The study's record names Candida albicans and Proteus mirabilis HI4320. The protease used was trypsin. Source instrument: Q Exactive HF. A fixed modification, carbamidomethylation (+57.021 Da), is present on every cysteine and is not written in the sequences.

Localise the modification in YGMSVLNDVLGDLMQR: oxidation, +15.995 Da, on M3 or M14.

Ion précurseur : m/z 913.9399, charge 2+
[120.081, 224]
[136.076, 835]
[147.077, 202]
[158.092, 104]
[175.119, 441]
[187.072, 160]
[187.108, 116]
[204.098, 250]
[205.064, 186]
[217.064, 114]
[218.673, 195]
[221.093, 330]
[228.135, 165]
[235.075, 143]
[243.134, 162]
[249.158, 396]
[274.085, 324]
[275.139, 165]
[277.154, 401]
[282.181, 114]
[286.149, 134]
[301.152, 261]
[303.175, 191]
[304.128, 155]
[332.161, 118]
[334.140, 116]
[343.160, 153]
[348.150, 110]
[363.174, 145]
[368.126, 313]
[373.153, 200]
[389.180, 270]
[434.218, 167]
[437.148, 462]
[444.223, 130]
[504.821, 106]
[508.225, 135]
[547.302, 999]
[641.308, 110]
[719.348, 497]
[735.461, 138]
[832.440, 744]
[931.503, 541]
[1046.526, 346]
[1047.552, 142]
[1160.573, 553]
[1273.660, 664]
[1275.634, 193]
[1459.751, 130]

A modification at M3 accounts for y4 at 547.302, y7 at 832.440 and y11 at 1273.660, whereas one at M14 does not. The site turns out to be M3: YGM[Oxidation]SVLNDVLGDLMQR.

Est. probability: 99%
Peak identities:
136.076: imm(Y)
158.092: y1-NH3
175.119: y1
187.108: internal SV
205.064: internal GM[Oxidation]
217.064: internal M[Oxidation]S-H2O
221.093: b2
228.135: internal LN
235.075: internal M[Oxidation]S
286.149: y2-NH3
303.175: y2
304.128: b3-CH4SO
334.140: internal M[Oxidation]SV
343.160: internal LND
368.126: b3
434.218: y3
437.148: b4-H2O
547.302: y4
719.348: y6
832.440: y7
931.503: y8
1046.526: y9
1160.573: y10
1273.660: y11
1459.751: y13